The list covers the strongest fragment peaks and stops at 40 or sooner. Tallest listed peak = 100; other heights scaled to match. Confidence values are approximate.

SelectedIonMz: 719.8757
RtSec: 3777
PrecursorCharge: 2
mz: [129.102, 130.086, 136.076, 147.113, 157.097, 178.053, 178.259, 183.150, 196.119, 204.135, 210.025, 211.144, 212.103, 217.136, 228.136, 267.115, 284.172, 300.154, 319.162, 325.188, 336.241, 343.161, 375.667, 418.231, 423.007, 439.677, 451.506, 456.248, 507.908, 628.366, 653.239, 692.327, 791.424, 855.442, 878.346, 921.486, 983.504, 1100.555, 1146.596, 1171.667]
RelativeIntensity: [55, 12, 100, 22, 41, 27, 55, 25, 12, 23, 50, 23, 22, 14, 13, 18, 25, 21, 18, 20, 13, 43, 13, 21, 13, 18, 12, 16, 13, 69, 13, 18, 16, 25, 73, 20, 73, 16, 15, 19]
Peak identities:
147.11 y1 +K
284.17 y2 +H
855.44 y7
983.50 y9 +GA
157.10 b1 +[+43.0058]-L
228.14 b2 +A
343.16 b3 +D
456.25 b4 +I
130.09 y1-NH3
129.10 a1
300.15 int. ADI
Best hit: [+43.0058]-LADIGAC[+57.0215]AQIVHK
Match confidence: 90%
Modified residues: carbamylation on the N-terminus and carbamidomethylation on C7
Chemical formula: C61H103N19O19S
Theoretical neutral mass: 1437.7398 Da
Precursor error: -2.1 ppm
Explained intensity: 31%
Bond coverage: 7 of 12
Organism: Mus musculus
Stretches of unproven order: G5-A6, C7-V11

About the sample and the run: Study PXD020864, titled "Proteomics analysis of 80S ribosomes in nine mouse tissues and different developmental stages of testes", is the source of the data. The sample under study is from Mus musculus. Recorded for this sample: material: liver; time: adult; extract: 80S ribosome (monosome) proteins. Enzyme used for proteolysis: trypsin. Fragment spectra were generated by HCD and measured on Orbitrap Fusion Lumos.